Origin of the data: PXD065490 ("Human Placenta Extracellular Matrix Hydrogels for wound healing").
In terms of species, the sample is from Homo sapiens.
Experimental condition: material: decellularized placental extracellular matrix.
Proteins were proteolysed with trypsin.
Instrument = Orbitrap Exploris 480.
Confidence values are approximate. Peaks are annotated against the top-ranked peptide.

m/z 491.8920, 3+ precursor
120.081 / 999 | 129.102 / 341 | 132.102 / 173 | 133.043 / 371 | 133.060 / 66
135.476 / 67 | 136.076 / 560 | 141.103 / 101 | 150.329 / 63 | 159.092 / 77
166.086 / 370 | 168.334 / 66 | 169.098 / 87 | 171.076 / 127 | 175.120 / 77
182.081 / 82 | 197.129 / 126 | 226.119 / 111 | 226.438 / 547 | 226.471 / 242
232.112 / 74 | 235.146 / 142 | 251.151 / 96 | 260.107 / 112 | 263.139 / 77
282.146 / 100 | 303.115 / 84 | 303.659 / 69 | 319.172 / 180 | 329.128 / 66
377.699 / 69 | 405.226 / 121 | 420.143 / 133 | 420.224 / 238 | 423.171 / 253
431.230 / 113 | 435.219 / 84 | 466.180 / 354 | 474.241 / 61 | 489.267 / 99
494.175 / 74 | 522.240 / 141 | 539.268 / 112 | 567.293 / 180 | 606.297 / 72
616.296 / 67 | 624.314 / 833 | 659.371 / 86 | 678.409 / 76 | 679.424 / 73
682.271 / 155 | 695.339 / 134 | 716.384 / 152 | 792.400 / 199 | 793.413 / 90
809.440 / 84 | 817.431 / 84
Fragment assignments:
175.120	y1
319.172	y3
420.224	y4
567.293	y5
624.314	y6
695.339	y7
792.400	y8
263.139	b2
423.171	b3
522.240	b4
682.271	b5
606.297	y6-H2O
303.659	y6-H2O++
235.146	a2
141.103	int. PA-CO
169.098	int. PA
226.119	int. PAG
232.112	int. VC[+57.0215]-CO
260.107	int. VC[+57.0215]
329.128	int. C[+57.0215]PA
120.081	imm F
133.043	imm C(cam)
136.076	imm Y
Rank 1: YVC[+57.0215]VC[+57.0215]PAGFTGSR (prob. 99%)
Formula: C63H96N18O19S2
Intensity explained: 53%
Cleavages seen: 10 of 12
Protein match: Basement membrane-specific heparan sulfate proteoglycan core protein (HSPG2, P98160)
Species: Homo sapiens
Precursor neutral mass: 1472.654 Da
Peptide ends: one end was not made by the enzyme